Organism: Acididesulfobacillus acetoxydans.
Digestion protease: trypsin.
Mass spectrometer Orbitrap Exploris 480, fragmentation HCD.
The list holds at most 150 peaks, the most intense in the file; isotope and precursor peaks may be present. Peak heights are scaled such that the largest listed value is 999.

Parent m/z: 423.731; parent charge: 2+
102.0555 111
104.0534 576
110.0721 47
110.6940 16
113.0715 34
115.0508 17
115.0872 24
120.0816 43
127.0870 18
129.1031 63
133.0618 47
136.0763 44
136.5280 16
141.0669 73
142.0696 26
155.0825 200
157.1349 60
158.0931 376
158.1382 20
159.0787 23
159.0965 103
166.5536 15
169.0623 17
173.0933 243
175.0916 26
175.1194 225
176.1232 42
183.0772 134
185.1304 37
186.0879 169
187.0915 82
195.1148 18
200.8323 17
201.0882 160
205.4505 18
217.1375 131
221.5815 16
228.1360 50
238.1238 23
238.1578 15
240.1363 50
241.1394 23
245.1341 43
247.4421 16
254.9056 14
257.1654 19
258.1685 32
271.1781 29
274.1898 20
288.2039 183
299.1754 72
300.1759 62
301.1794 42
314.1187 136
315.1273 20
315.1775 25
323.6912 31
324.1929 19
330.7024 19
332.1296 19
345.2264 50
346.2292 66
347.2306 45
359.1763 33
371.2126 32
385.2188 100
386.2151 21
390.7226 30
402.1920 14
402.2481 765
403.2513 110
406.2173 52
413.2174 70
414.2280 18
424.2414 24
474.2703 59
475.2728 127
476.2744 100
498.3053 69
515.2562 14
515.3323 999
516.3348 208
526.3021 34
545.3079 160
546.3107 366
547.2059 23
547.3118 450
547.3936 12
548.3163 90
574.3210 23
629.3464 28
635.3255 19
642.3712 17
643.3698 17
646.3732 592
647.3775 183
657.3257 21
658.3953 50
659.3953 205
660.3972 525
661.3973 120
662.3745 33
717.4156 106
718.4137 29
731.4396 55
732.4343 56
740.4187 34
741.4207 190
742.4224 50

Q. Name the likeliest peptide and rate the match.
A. EAMLNLR
Certainty: 0.99

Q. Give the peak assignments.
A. 515.33 -> y4; 402.25 -> y3; 646.37 -> y5; 104.05 -> imm(M); 158.09 -> y1-NH3; 173.09 -> a2; 175.12 -> y1; 516.33 -> y4 M+1; 647.38 -> y5 M+1; 288.20 -> y2; 201.09 -> b2; 314.12 -> b3-H2O; 183.08 -> b2-H2O; 217.14 -> int ML-CO; 102.06 -> a1; 403.25 -> y3 M+1; 717.42 -> y6; 159.10 -> y1-NH3 M+1; 385.22 -> y3-NH3; 498.31 -> y4-NH3; 228.14 -> int LN; 245.13 -> int ML; 176.12 -> y1 M+1; 359.18 -> int MLN; 258.17 -> y4^2; 323.69 -> y5^2; 718.41 -> y6 M+1; 271.18 -> y2-NH3; 629.35 -> y5-NH3; 315.18 -> y5-NH3^2; 324.19 -> y5^2 M+1; 332.13 -> b3

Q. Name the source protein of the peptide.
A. Antitoxin (DEACI_2872, A0A8S0W8Y7), residues 49 to 55.

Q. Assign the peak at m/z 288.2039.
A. m/z 288.2039: y2, the last 2 residues (LR), charge 1+.

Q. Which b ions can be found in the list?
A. b2 and b3.

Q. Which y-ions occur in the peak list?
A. y1, y2, y3, y4, y5 and y6.